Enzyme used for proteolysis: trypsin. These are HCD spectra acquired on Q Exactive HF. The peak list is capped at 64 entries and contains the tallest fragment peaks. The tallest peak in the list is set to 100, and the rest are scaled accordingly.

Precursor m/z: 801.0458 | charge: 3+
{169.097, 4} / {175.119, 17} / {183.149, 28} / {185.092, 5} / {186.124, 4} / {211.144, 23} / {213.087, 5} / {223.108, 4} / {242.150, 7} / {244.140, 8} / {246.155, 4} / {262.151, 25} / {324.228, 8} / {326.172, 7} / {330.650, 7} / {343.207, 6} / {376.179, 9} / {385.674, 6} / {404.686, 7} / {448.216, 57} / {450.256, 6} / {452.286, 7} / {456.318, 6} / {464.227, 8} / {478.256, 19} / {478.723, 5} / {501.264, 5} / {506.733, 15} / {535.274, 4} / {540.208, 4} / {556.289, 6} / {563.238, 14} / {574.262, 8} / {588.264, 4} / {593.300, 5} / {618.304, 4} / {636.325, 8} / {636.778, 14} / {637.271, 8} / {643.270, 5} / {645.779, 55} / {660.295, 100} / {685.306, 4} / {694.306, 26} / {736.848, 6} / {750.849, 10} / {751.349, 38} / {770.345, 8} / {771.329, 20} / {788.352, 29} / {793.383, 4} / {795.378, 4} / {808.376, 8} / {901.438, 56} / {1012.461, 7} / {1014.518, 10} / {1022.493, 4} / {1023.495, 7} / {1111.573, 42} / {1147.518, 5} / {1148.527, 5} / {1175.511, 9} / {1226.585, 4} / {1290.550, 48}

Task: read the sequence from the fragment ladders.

A precursor at m/z 801.0458 with charge 3+ means a neutral mass of 2400.116 Da.

The y series goes from the C-terminus, and its starting value is water plus a proton (19.018):
y1 175.119: +156.101 = R
y2 262.151: +87.032 = S
y ion 448.216: +186.065 = tentatively W, or A + D, or E + G, order unknown
y ion 563.238: +115.022 = D
y ion 660.295: +97.057 = P
y ion 788.352: +128.057 = Q
y ion 901.438: +113.086 = L/I
y ion 1014.518: +113.080 = L/I
y ion 1111.573: +97.055 = P
From the last y ion to the intact peptide (MH+): 1289.55 = an open gap

b series, N-terminal residue first, counted from a proton (1.007):
b2 244.140: +243.133 = tentatively D + K, or R + S, order unknown
b4 478.256: +234.116 = tentatively A + Y, or F + S, or H + P, order unknown
b5 535.274: +57.018 = G
b6 636.325: +101.051 = T
b7 751.349: +115.024 = perhaps D
b8 808.376: +57.027 = G
b10 1012.461: +204.085 = tentatively F + G, order unknown
b11 1175.511: +163.050 = Y
b12 1290.550: +115.039 = D

Reading, N- to C-terminus: <gap 243.133><gap 234.116>GT<gap 115.024>G<gap 204.085>YDPLLQPD<gap 186.065>SR (unresolved stretches are given as masses). Leu and Ile weigh the same, so both are written L.

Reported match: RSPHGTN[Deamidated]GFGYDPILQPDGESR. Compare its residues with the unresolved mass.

243.133 Da is RS, whose residues add up to 243.133.
234.116 Da is PH, whose residues add up to 234.112.
115.024 Da is N[Deamidated], whose residues add up to 115.027.
204.085 Da is FG, whose residues add up to 204.090.
186.065 Da is GE, whose residues add up to 186.064.
Peptide mass: 2400.109 Da (calculated).

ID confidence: firm, 99%
What each peak is: 175.119 -> y1, 183.149 -> internal-PI-CO, 185.092 -> internal-SP, 211.144 -> internal-PI, 213.087 -> internal-DP, 242.150 -> internal-LQ, 244.140 -> b2, 262.151 -> y2, 324.228 -> internal-PIL, 326.172 -> internal-DPI, 330.650 -> y6++, 376.179 -> b7++, 385.674 -> y7-H2O++, 404.686 -> b8++, 448.216 -> y4, 450.256 -> a4, 452.286 -> internal-PILQ, 478.256 -> b4, 506.733 -> b10++, 535.274 -> b5, 556.289 -> y10++, 563.238 -> y5, 588.264 -> b11++, 618.304 -> b6-H2O, 636.325 -> b6, 636.778 -> b12-H2O++, 637.271 -> b12-NH3++, 643.270 -> y6-NH3, 645.779 -> b12++, 660.295 -> y6, 685.306 -> b13-H2O++, 694.306 -> b13++, 750.849 -> b14++, 751.349 -> b7, 770.345 -> y7-H2O, 771.329 -> y7-NH3, 788.352 -> y7, 795.378 -> precursor-NH3+++, 808.376 -> b8, 901.438 -> y8, 1012.461 -> b10, 1014.518 -> y9, 1111.573 -> y10, 1175.511 -> b11, 1290.550 -> b12